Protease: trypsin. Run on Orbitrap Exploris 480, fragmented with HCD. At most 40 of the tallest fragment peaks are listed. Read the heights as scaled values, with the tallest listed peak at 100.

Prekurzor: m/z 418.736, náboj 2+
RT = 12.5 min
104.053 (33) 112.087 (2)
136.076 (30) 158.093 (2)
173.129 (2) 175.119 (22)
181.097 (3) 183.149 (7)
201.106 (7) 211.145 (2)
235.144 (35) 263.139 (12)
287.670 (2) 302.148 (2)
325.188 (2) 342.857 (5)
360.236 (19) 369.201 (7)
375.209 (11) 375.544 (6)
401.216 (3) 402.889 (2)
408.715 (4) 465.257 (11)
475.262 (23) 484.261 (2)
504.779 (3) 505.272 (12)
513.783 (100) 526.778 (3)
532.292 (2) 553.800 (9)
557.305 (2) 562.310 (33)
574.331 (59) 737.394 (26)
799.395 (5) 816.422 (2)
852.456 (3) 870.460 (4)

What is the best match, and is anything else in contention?
VYVDGKR, 0.99

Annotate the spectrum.
y(5) at 574.331, a(2) at 235.144, immonium Y at 136.076, y(6) at 737.394, y(4) at 475.262, y(1) at 175.119, y(3) at 360.236, b(2) at 263.139, y(6) 2+ at 369.201, immonium R-NH3 at 112.087, y(1)-NH3 at 158.093, y(5)-NH3 at 557.305, y(5) 2+ at 287.670

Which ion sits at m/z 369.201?
The signal at m/z 369.201 is annotated y(6) 2+: the last 6 residues (YVDGKR), charge 2+.

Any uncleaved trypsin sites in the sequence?
1 (after K6).

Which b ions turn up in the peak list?
b2.